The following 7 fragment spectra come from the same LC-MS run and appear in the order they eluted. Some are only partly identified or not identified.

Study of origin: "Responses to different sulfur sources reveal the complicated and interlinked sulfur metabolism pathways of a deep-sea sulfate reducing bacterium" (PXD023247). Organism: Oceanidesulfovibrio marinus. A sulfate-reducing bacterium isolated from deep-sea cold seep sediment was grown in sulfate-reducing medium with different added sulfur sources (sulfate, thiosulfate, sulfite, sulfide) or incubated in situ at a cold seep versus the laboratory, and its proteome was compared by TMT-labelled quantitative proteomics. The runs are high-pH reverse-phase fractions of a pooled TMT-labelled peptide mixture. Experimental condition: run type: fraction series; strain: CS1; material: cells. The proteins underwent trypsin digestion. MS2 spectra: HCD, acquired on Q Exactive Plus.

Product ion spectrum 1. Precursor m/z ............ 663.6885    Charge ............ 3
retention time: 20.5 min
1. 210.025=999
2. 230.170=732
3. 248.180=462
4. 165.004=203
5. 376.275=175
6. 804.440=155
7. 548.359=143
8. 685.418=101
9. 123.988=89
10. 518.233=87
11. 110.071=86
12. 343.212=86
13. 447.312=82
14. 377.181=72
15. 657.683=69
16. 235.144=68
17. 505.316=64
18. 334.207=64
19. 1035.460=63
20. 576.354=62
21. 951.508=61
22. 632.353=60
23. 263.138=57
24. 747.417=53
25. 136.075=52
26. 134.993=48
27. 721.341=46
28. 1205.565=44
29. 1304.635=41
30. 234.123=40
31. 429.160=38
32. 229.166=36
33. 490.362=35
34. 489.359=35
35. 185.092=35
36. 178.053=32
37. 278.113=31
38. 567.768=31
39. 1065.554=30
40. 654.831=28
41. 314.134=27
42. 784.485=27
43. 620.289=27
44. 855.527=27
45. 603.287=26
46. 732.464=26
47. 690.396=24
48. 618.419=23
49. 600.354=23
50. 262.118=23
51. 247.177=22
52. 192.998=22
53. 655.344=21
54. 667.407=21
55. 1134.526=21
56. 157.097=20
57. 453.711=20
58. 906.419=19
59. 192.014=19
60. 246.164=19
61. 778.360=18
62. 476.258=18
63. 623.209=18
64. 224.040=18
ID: [TMT6plex]-DGSMTGQQ[Deamidated]VAVHTAK[TMT6plex]
Confidence: 98%
Precursor mass error: +1.7 ppm
Measured neutral mass: 1988.044 Da
Peaks accounted for: 230.170 [cleaved tag]; 376.275 [y1]; 548.359 [y3]; 685.418 [y4]; 110.071 [H immonium]; 343.212 [y4²⁺]; 447.312 [y2]; 657.683 [parent-H2O³⁺]; 334.207 [y4-H2O²⁺]; 1035.460 [b8]; 721.341 [b5]; 1205.565 [b10]; 1304.635 [b11]; 784.485 [y5]; 620.289 [b4]; 855.527 [y6]; 667.407 [y4-H2O]; 1134.526 [b9]; 906.419 [b7]; 778.360 [b6]

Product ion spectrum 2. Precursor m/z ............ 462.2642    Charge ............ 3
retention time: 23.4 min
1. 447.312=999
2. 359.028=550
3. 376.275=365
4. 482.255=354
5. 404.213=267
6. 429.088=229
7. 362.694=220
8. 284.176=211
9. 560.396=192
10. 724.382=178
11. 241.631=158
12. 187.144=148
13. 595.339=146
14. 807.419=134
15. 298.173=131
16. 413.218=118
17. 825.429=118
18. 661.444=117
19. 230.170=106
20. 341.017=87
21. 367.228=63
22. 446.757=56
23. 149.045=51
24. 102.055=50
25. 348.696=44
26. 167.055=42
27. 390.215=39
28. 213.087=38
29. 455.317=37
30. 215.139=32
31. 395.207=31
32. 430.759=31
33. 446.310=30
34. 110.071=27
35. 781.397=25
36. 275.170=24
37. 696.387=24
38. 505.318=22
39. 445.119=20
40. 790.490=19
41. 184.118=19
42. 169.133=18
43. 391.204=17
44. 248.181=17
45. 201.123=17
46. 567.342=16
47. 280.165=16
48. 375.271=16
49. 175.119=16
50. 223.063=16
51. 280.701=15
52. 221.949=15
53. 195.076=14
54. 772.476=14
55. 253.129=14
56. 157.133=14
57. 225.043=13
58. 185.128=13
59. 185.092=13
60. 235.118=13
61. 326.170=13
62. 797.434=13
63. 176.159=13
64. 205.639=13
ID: [TMT6plex]-HDLEGDLK[TMT6plex]
Confidence: 90%
Precursor mass error: -4.0 ppm
Organism: Oceanidesulfovibrio marinus
Measured neutral mass: 1383.771 Da
Peaks accounted for: 376.275 [y1]; 482.255 [b2]; 362.694 [b4²⁺]; 724.382 [b4]; 241.631 [b2²⁺]; 595.339 [b3]; 298.173 [b3²⁺]; 230.170 [cleaved tag]; 367.228 [b1]; 102.055 [E immonium]; 110.071 [H immonium]; 781.397 [b5]; 696.387 [a4]; 184.118 [b1²⁺]; 391.204 [b5²⁺]; 567.342 [a3]

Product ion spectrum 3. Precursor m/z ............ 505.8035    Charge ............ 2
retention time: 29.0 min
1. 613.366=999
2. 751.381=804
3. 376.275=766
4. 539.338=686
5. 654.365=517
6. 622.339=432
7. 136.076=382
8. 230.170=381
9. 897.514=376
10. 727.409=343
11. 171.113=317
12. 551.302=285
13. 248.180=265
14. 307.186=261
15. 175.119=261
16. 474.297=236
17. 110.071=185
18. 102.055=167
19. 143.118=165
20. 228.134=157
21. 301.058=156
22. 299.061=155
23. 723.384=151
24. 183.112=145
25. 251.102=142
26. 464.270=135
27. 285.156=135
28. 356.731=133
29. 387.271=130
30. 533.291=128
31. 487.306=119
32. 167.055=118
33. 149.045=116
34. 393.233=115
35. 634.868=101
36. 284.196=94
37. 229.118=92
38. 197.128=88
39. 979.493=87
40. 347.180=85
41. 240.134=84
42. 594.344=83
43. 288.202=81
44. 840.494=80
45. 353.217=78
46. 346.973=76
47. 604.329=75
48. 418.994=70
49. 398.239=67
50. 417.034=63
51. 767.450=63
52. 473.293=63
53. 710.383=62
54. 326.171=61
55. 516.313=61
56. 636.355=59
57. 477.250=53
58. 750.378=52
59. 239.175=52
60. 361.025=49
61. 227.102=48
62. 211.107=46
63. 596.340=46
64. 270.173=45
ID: IGLNPEVIR
Confidence: 99%
Precursor mass error: +0.4 ppm
Organism: Oceanidesulfovibrio marinus
Measured neutral mass: 1009.592 Da
Peaks accounted for: 613.366 [y5]; 897.514 [y8]; 727.409 [y6]; 171.113 [b2]; 307.186 [y5²⁺]; 175.119 [y1]; 102.055 [E immonium]; 143.118 [a2]; 285.156 [int(GLN)]; 387.271 [y3]; 284.196 [b3]; 288.202 [y2]; 840.494 [y7]; 398.239 [b4]; 710.383 [y6-NH3]; 326.171 [int(PEV)]; 516.313 [y4]; 596.340 [y5-NH3]

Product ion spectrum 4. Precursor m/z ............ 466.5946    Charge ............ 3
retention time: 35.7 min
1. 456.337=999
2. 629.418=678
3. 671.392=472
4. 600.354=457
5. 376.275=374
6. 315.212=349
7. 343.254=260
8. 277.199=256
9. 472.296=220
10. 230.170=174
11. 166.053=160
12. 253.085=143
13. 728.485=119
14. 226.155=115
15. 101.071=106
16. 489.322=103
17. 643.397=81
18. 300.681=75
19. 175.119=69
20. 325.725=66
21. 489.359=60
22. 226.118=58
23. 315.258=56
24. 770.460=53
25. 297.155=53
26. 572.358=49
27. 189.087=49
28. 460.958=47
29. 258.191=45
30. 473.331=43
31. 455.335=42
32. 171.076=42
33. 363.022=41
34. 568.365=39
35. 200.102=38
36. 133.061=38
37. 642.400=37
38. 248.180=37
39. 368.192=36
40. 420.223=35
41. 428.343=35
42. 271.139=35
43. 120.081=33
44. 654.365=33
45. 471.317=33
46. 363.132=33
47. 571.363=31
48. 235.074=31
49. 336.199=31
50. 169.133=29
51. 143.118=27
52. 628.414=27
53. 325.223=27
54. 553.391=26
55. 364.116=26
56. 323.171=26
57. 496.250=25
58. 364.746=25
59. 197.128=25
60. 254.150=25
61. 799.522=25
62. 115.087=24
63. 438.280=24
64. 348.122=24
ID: [TMT6plex]-LIPPPQAAQSM[Oxidation]
Confidence: 99%
Precursor mass error: +2.3 ppm
Organism: Oceanidesulfovibrio marinus
Measured neutral mass: 1396.762 Da
Peaks accounted for: 456.337 [b2]; 343.254 [b1]; 230.170 [cleaved tag]; 166.053 [y1]; 253.085 [y2]; 101.071 [Q immonium]; 315.258 [a1]; 297.155 [int(PQA)]; 189.087 [y2-CH4SO]; 368.192 [int(PQAA)]; 420.223 [int(PPPQ)]; 428.343 [a2]; 271.139 [int(QAA)]; 363.132 [y3-H2O]; 235.074 [y2-H2O]; 553.391 [b3]; 364.116 [y3-NH3]; 323.171 [int(PPQ)]; 496.250 [int(PQAAQ)]

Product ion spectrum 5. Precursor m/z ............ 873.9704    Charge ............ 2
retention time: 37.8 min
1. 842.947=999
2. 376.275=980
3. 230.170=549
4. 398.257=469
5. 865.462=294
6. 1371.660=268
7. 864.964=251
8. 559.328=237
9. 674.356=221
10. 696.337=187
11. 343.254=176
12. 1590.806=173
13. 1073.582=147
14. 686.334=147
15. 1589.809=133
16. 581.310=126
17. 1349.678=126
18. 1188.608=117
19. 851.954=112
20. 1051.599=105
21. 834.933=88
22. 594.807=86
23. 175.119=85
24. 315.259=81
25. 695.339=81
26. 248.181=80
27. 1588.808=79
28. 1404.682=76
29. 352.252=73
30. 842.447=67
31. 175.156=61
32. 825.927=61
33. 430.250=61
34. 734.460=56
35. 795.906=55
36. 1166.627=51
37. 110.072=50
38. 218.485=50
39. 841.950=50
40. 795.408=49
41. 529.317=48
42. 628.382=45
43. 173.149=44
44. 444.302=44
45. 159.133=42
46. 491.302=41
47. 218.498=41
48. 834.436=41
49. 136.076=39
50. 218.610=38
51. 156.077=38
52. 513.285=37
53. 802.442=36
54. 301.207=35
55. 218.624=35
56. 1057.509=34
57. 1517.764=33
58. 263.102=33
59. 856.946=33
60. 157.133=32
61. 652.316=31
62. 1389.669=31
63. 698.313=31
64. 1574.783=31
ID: [TMT6plex]-LTDDYVANIDK[TMT6plex] plus a sodium ion in place of a proton (+21.982 Da), site not determined
Confidence: 90%
Organism: Oceanidesulfovibrio marinus
Measured neutral mass: 1745.926 Da
Peaks accounted for: 376.275 [y1]; 230.170 [cleaved tag]; 865.462 [parent-NH3²⁺]; 1371.660 [b10]; 864.964 [parent-H2O²⁺]; 559.328 [b3]; 696.337 [b4]; 343.254 [b1]; 1188.608 [y8]; 1051.599 [y7]; 594.807 [y8²⁺]; 315.259 [a1]; 1404.682 [y10]; 444.302 [b2]; 491.302 [y2]; 136.076 [Y immonium]; 652.316 [y9²⁺]

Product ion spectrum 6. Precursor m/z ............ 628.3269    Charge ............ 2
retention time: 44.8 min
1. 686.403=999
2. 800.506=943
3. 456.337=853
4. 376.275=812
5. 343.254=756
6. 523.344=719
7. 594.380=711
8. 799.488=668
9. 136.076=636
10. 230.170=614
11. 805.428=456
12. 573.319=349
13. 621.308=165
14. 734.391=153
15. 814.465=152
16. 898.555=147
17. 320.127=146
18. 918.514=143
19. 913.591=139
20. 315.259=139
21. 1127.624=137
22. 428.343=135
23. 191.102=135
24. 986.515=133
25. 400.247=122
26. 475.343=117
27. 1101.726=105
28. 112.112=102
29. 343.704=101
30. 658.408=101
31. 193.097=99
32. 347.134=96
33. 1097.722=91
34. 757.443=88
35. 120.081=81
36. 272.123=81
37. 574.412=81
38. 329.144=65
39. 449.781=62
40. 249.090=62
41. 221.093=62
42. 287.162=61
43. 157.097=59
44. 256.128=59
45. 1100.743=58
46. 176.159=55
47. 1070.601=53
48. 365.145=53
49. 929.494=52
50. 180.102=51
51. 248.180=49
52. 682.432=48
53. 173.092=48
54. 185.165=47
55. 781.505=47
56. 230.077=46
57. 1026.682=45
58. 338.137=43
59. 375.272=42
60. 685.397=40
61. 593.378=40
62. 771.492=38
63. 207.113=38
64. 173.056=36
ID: [TMT6plex]-FEDIAIM[Oxidation]TA
Confidence: 75%
Next best: anything else, 25%
Measured neutral mass: 1254.639 Da
Peaks accounted for: 230.170 [cleaved tag]; 805.428 [b5]; 621.308 [b3]; 734.391 [b4]; 320.127 [y3-H2O]; 918.514 [b6]; 191.102 [y2]; 120.081 [F immonium]; 173.092 [y2-H2O]; 338.137 [y3]

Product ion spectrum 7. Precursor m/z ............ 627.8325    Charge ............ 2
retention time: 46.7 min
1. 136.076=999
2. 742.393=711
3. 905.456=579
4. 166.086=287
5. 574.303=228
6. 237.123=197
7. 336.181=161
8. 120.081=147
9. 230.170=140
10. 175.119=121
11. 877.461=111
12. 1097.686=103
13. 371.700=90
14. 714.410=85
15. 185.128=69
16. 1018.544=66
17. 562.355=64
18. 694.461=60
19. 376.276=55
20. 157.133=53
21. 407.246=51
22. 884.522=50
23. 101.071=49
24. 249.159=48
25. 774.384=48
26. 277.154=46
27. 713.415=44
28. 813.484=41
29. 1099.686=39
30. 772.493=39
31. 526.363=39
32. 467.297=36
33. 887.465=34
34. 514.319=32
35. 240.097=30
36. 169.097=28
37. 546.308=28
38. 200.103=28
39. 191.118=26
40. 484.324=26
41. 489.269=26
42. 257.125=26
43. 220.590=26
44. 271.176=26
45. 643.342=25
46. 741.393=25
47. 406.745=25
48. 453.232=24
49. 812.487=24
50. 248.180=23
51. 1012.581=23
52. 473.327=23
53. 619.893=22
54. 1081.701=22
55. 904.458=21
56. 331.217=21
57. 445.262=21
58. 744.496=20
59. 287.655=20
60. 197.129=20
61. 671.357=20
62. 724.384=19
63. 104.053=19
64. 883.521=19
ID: [TMT6plex]-TNEPAYLAF
Confidence: 99%
Precursor mass error: +0.8 ppm
Measured neutral mass: 1253.650 Da
Peaks accounted for: 136.076 [Y immonium]; 742.393 [b5]; 905.456 [b6]; 166.086 [y1]; 574.303 [b3]; 237.123 [y2]; 120.081 [F immonium]; 230.170 [cleaved tag]; 877.461 [a6]; 185.128 [int(LA)]; 1018.544 [b7]; 157.133 [int(LA-CO)]; 249.159 [int(YL-CO)]; 277.154 [int(YL)]; 169.097 [int(PA)]; 546.308 [a3]; 331.217 [b1]; 445.262 [b2]; 671.357 [b4]; 724.384 [b5-H2O]